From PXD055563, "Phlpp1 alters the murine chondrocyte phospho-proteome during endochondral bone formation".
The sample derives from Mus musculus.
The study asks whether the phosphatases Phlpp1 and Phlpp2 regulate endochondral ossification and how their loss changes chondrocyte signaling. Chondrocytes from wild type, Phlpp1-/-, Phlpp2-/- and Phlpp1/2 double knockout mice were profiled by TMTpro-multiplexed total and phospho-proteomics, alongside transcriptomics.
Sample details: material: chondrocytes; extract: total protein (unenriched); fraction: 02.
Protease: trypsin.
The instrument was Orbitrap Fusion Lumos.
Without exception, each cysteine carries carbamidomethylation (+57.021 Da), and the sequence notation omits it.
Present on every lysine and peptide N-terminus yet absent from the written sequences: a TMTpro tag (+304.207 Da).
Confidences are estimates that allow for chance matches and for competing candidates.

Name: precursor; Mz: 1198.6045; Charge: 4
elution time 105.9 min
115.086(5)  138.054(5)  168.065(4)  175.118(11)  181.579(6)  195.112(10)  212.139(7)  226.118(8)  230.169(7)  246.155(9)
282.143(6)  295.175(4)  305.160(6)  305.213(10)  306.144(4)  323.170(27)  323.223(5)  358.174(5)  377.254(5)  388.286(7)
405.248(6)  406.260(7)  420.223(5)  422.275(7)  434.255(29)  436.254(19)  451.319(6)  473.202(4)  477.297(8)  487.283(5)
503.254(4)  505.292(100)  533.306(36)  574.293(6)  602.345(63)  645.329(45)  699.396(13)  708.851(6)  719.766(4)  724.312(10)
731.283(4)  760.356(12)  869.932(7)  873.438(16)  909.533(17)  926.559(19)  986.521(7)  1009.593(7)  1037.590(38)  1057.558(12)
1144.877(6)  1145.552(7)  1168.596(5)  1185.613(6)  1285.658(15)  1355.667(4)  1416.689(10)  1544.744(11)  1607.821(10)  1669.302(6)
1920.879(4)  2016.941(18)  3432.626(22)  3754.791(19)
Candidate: EAPPPLQPPQPPSPTEDEKMPPYDEETQAIIDAAQEAR [secure, 99%]
Calculated monoisotopic mass: 4790.3882 Da | Precursor mass error: +0.1 ppm | Intensity explained: 78% | Cleavages seen: 19 of 37 | Species: Mus musculus | Observed mass: 4790.389 Da | Residues the ladder does not order: P5-L6, P8-Q10, P11-M20, P21-D24, E25-T27, Q35-E36
Peak labels: y1 = 175.118 | int. PP = 195.112 | int. QP = 226.118 | y2 = 246.155 | int. PPS = 282.143 | intact tag = 305.213 | y6++ = 323.170 | y3-NH3 = 358.174 | int. PPPL = 405.248 | a1 = 406.260 | int. PPQP = 420.223 | b1 = 434.255 | int. PPLQ = 436.254 | int. PPYD = 473.202 | a2 = 477.297 | b2-H2O = 487.283 | y4 = 503.254 | b2 = 505.292 | int. PPPLQ = 533.306 | y5 = 574.293 | b3 = 602.345 | y6 = 645.329 | b4 = 699.396 | int. PPYDEE = 731.283 | y7 = 760.356 | y8 = 873.438 | b6 = 909.533 | y9 = 986.521 | a7 = 1009.593 | b7 = 1037.590 | y10 = 1057.558 | y28+++ = 1144.877 | y11-NH3 = 1168.596 | y11 = 1185.613 | y14 = 1544.744 | y18 = 2016.941 | y28 = 3432.626 | y31 = 3754.791